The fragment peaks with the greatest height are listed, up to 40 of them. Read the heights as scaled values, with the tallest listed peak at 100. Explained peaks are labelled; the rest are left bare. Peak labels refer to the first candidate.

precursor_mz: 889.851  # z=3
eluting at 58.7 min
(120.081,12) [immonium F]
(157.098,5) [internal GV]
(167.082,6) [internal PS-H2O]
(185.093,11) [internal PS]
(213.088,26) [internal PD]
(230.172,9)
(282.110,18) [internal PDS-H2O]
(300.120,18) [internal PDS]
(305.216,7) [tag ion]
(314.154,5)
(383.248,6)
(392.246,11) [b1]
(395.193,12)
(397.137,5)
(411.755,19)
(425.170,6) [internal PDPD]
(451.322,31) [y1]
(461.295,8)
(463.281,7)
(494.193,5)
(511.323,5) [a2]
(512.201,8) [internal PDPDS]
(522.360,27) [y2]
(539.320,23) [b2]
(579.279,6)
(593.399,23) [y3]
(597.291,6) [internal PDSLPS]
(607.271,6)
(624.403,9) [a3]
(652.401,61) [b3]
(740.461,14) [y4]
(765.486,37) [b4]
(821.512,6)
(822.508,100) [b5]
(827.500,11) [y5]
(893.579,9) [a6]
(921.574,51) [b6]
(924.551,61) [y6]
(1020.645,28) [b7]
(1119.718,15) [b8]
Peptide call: [TMTpro]-SFLIGVVVPDPDSLPSFAAK[TMTpro]
Estimated probability: 99%
Modifications: a TMTpro tag on the N-terminus and a TMTpro tag on K20; Calculated monoisotopic mass: 2666.5180 Da; Cleavages seen: 14 of 19; From protein: Long-chain-fatty-acid--CoA ligase 5 (Acsl5, Q8JZR0); Protein positions: 580-599; Protein's organism: Mus musculus; Precursor neutral mass: 2666.531 Da; Order taken from the database: P9-L14

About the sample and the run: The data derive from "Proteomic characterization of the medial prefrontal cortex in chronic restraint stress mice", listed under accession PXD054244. Organism: Mus musculus. Sample conditions: material: medial prefrontal cortex. The protease here was trypsin. The instrument was Orbitrap Fusion Lumos.